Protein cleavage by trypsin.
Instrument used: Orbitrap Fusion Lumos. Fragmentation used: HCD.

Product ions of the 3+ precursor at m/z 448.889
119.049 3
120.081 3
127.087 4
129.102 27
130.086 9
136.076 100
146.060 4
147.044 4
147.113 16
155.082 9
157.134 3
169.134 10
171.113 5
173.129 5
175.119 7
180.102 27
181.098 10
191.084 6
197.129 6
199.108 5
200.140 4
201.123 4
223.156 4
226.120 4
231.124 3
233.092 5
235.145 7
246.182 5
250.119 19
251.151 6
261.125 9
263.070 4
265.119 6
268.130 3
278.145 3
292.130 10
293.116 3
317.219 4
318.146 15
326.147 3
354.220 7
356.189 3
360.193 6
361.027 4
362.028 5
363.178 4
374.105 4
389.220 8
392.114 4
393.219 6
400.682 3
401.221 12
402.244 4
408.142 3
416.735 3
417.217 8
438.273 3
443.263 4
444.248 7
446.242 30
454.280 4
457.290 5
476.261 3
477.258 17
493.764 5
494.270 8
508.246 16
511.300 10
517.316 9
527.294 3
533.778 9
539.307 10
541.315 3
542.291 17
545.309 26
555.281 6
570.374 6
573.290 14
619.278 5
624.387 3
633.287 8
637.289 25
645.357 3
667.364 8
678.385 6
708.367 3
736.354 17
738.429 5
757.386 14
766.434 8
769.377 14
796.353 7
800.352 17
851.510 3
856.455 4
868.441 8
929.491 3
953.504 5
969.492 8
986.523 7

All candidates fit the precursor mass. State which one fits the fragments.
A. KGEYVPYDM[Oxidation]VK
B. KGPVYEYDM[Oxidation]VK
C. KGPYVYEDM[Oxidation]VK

Option C, KGPYVYEDM[Oxidation]VK. Count the b and y ions that match: 4 for A, 7 for B and 10 for C.

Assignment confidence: firm
Fragment annotation: 147.113 = y1+ | 246.182 = y2+ | 393.219 = y3+ | 508.246 = y4+ | 637.289 = y5+ | 800.352 = y6+ | 400.682 = y6++ | 446.242 = b4+ | 545.309 = b5+ | 708.367 = b6+ | 129.102 = y1-H2O+ | 130.086 = y1-NH3+ | 444.248 = y4-CH4SO+ | 573.290 = y5-CH4SO+ | 619.278 = y5-H2O+ | 736.354 = y6-CH4SO+ | 517.316 = a5+ | 318.146 = int GPY | 360.193 = int PYV | 374.105 = int EDM[Oxidation]-H2O | 392.114 = int EDM[Oxidation] | 408.142 = int YED | 417.217 = int GPYV | 136.076 = immonium Y